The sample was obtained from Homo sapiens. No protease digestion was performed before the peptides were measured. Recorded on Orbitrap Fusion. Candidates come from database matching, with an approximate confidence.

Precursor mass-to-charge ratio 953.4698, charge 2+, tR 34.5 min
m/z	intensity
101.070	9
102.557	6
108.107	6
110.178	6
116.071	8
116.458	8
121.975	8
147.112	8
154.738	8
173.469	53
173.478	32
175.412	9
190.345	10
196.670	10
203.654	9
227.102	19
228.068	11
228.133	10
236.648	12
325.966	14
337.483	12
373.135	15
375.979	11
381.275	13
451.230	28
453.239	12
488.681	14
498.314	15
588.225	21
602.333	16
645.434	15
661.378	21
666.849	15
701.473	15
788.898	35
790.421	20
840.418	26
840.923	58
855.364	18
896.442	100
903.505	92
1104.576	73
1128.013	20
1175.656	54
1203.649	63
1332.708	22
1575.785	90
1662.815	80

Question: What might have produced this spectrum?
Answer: NRKVYELSNVQEDSQP, 0.95

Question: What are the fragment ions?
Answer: 101.070 = imm(Q), 116.071 = y1, 227.102 = y2-NH3, 228.133 = int(VQ), 373.135 = int(QED), 498.314 = b4, 602.333 = b10²⁺, 661.378 = b5, 790.421 = b6, 896.442 = y15²⁺, 903.505 = b7, 1104.576 = b9, 1175.656 = a10, 1203.649 = b10, 1575.785 = b13, 1662.815 = b14

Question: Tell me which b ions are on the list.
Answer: b4, b5, b6, b7, b9, b10, b13 and b14.

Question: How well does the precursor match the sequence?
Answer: Since the calculated m/z is 953.4687, the error works out to +1.2 ppm.